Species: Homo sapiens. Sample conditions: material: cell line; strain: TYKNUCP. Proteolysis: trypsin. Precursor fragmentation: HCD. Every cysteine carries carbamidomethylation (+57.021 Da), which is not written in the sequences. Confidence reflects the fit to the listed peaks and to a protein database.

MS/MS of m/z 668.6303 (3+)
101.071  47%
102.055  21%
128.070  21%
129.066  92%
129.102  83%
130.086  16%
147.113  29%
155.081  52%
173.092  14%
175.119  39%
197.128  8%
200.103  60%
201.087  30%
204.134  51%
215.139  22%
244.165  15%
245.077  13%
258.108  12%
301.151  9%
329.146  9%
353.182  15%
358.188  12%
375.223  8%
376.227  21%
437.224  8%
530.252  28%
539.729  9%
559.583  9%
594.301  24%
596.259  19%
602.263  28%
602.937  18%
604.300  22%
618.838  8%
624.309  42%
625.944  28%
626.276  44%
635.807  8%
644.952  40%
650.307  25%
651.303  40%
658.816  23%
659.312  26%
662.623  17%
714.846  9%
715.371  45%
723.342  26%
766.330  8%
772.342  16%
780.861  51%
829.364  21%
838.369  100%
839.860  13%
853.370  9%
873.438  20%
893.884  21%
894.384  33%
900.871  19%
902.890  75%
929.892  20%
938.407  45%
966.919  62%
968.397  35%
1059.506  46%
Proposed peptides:
1. AGAEDDEEKGEGTPREEGK | firm, 99%
Modifications: none
Intensity explained: 76%
Protein match: Zinc finger CCCH domain-containing protein 18 (ZC3H18, Q86VM9)
Residues: 150-168
Taxon: Homo sapiens
Neutral mass: 2002.869 Da
Interpreted peaks: 101.07 a2 | 102.06 imm E | 129.07 b2 | 129.10 y1-H2O | 130.09 y1-NH3 | 147.11 y1 | 173.09 internal AE-CO | 200.10 b3 | 201.09 internal AE | 204.13 y2 | 245.08 internal ED | 258.11 internal GAE | 301.15 y5-NH3 2+ | 329.15 b4 | 358.19 y6 2+ | 437.22 y8 2+ | 530.25 y10 2+ | 594.30 y11 2+ | 602.26 y16 3+ | 625.94 y17 3+ | 626.28 y17 3+ isotope | 644.95 y18 3+ | 650.31 y12-NH3 2+ | 658.82 y12 2+ | 659.31 y12 2+ isotope | 662.62 precursor-H2O 3+ | 715.37 y6 | 723.34 y13 2+ | 772.34 y14-NH3 2+ | 780.86 y14 2+ | 829.36 y15-H2O 2+ | 838.37 y15 2+ | 873.44 y8 | 893.88 y16-H2O 2+ | 894.38 y16-NH3 2+ | 900.87 b17 2+ | 902.89 y16 2+ | 929.89 y17-NH3 2+ | 938.41 y17 2+ | 966.92 y18 2+ | 1059.51 y10